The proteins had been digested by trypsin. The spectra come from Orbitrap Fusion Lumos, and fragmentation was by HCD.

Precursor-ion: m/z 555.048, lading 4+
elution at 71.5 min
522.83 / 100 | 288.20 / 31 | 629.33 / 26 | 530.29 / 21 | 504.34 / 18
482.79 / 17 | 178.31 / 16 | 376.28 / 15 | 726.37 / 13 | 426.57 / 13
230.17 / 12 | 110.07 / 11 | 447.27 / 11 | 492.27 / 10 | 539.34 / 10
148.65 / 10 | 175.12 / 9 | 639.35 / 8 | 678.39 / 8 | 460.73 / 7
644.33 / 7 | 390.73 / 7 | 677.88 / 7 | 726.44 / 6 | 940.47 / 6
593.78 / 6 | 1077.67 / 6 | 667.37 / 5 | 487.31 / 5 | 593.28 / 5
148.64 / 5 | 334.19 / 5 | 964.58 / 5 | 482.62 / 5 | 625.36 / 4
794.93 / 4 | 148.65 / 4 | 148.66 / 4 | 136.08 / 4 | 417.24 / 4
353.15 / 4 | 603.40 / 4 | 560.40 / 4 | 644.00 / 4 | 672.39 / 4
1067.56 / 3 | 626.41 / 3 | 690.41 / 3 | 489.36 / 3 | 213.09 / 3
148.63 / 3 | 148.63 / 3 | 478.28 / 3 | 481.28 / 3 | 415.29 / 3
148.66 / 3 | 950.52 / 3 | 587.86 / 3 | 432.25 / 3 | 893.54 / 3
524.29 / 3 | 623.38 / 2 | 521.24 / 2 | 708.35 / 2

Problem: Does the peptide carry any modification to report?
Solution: The answer is yes: a TMT 6/10/11-plex tag on the N-terminus and a TMT 6/10/11-plex tag on K7.

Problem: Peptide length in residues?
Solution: Length: 15 residues.

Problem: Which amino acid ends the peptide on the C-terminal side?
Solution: It is arginine (R).

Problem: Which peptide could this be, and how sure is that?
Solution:
1. (+229.16)-FDFSHGK(+229.16)PVDPEDLR (prob. 99%)

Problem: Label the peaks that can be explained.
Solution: 110.07 (imm. H), 175.12 (y1), 230.17 (whole tag), 288.20 (y2), 426.57 (b7+++), 460.73 (b6++), 492.27 (b2), 530.29 (b10+++), 629.33 (y5), 639.35 (b7++), 644.00 (b13+++), 644.33 (b13+++ isotope), 677.88 (y10++), 678.39 (y10++ isotope), 708.35 (b4-H2O), 726.37 (b4), 794.93 (b10++), 940.47 (y8)